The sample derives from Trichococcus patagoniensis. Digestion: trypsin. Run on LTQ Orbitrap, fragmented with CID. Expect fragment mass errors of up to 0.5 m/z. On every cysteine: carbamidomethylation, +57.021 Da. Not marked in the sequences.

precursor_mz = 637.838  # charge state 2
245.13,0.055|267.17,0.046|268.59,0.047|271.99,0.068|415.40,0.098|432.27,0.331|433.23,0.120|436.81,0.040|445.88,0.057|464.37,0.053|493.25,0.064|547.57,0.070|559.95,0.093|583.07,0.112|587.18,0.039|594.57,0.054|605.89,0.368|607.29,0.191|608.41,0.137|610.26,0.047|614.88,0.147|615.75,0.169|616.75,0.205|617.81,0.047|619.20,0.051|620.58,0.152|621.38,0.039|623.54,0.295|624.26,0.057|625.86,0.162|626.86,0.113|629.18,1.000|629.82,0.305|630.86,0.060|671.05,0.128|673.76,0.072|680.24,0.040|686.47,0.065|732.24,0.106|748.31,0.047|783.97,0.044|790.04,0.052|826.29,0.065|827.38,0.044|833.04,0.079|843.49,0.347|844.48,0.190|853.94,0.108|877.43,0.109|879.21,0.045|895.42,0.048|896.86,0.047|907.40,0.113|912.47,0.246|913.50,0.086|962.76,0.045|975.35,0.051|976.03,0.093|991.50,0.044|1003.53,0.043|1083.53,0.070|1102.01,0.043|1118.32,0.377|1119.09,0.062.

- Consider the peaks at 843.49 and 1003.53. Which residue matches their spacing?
  Peak-to-peak difference 160.04; matches cysteine (C) with carbamidomethylation, residue mass 160.03.

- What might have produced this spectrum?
  RKISGTAECPR
Conf.: 95%
Could also be: none found

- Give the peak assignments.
  267.17 (b2-H2O) | 432.27 (y3) | 433.23 (y3 iso1) | 559.95 (y10(2+)) | 629.18 (p-H2O(2+)) | 629.82 (p-NH3(2+)) | 686.47 (a7) | 843.49 (b8) | 844.48 (b8 iso1) | 877.43 (y8) | 1003.53 (b9) | 1083.53 (b10-NH3) | 1118.32 (y10)

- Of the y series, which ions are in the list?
  y3, y8 and y10.

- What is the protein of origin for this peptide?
  Large ribosomal subunit protein uL18 (rplR, A0A2T5IP88), residues 20 to 30.

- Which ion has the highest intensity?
  The peak at m/z 629.18 comes from p-H2O(2+), that is, the whole peptide after loss of water.